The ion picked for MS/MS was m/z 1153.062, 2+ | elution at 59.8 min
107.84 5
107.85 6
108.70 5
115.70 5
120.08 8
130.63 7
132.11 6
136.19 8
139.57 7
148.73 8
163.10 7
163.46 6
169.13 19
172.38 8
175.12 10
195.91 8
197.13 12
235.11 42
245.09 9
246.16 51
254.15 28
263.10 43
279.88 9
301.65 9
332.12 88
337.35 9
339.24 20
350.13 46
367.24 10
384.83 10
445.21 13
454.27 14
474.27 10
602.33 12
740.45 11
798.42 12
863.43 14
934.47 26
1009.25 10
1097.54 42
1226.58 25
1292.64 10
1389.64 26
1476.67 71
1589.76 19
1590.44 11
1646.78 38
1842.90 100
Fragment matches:
y1+ +R: 175.12
y2+ +A: 246.16
y4+ +LD: 474.27
y5+ +Q: 602.33
y7+ +NF: 863.43
y8+ +A: 934.47
y9+ +Y: 1097.54
y10+ +E: 1226.58
y11+ +Y: 1389.64
y12+ +S: 1476.67
y13+ +L: 1589.76
y14+ +G: 1646.78
y16+ +PV: 1842.90
b2+ +DF: 263.10
b3+ +S: 350.13
b2-H2O+: 245.09
b3-H2O+: 332.12
b4-H2O+: 445.21
a2+: 235.11
internal PV-CO: 169.13
internal PV: 197.13
internal PVG: 254.15
internal IPVG: 367.24
internal PVGLS: 454.27
imm F: 120.08
Rank 1: DFSIPVGLSYEYANFQLDAR, 0.99
Modifications: none
Molecular formula: C106H153N25O33
Theoretical neutral mass: 2304.1063 Da
Bond coverage: 15 of 19

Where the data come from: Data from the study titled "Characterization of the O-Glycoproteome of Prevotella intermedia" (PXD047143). Origin (species): Prevotella intermedia ATCC 25611 = DSM 20706. Sample details: strain: ATCC 25611. The digesting enzyme was trypsin. Which instrument? Orbitrap Fusion Lumos.